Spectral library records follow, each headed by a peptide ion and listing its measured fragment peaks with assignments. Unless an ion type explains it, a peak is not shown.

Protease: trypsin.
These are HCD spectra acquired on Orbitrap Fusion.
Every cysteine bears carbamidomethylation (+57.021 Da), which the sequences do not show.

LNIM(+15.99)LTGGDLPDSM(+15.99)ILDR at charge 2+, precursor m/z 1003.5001
175.12 (909) y1,
228.13 (1000) b2,
341.22 (681) b3,
488.25 (385) b4,
750.38 (306) y6,
898.46 (306) y8-64,
962.46 (871) y8,
1075.54 (449) y9,
1240.62 (765) y12-64,
1304.61 (768) y12,
1341.66 (825) y13-64,
1405.66 (745) y13,
1454.74 (392) y14-64,
1518.74 (404) y14
Confidence in the match: 99%

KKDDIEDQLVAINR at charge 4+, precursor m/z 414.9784
157.13 (182) AI-28 internal,
175.12 (260) y1,
185.13 (66) AI internal,
244.09 (73) DQ internal,
272.14 (156) y2-17,
289.16 (163) y2,
402.25 (227) y3,
422.71 (67) b7^2,
473.28 (1000) y4,
486.74 (69) b8^2,
572.35 (219) y5,
600.34 (61) b5,
972.46 (113) b8
Confidence in the match: 99%